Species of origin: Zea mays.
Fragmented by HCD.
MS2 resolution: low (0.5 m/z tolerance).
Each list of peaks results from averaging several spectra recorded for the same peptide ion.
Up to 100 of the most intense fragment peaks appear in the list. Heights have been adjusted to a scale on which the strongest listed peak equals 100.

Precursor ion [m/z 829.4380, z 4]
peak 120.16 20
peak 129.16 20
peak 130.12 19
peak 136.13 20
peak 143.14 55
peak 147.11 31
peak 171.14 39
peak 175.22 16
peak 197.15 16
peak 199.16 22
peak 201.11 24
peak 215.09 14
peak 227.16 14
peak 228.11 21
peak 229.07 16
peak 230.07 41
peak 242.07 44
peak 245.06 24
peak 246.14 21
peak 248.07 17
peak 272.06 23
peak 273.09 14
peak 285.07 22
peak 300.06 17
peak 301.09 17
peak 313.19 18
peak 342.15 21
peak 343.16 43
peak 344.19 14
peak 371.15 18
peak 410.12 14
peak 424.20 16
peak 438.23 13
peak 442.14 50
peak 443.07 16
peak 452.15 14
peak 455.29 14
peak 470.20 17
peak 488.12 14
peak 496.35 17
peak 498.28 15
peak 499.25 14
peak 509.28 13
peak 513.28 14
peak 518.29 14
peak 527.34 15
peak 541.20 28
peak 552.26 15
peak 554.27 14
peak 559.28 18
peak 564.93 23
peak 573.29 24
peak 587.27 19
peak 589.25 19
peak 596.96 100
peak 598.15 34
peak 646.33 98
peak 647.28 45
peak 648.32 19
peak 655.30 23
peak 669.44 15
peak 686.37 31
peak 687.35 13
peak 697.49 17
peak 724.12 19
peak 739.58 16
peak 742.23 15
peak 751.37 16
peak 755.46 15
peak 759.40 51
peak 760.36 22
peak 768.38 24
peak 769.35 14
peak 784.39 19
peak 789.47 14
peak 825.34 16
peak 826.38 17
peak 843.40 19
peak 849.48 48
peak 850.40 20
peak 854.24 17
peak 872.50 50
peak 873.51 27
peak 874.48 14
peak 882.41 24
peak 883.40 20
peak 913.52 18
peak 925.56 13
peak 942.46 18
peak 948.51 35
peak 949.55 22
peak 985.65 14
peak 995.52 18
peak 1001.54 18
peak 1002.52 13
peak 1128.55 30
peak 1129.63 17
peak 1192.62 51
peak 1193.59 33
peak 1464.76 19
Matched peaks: y1 (147.11), y2 (246.14), y4^2+ (230.07), y5 (573.29), y6 (686.37), y7 (849.48), y8 (948.51), y10 (1192.62), y10^2+ (596.96), y13 (1464.76), y14^2+ (789.47), b2 (171.14), b3 (242.07), b4 (313.19), b5 (442.14), b6 (541.20), b8 (655.30), b9 (768.38), b10 (882.41), b11 (995.52), y2-H2O (228.11), b5-H2O (424.20), a2 (143.14), a6 (513.28), Imm-Y (136.13), b5 M+1 (443.07), y6 M+1 (687.35), b9 M+1 (769.35), y7 M+1 (850.40), y8 M+1 (949.55), y10 M+1 (1193.59)
Top hit: AVAAEVGGLNIANDVTQ[+0.9840]LIGNTPM[+15.9949]VYLNNVVK
Conf.: 0.55
Other contenders: AVAAEVGGLNIAN[+0.9840]DVTQLIGNTPM[+15.9949]VYLNNVVK, 0.30; AVAAEVGGLNIANDVTQLIGN[+0.9840]TPM[+15.9949]VYLNNVVK, 0.10
Localization is not certain.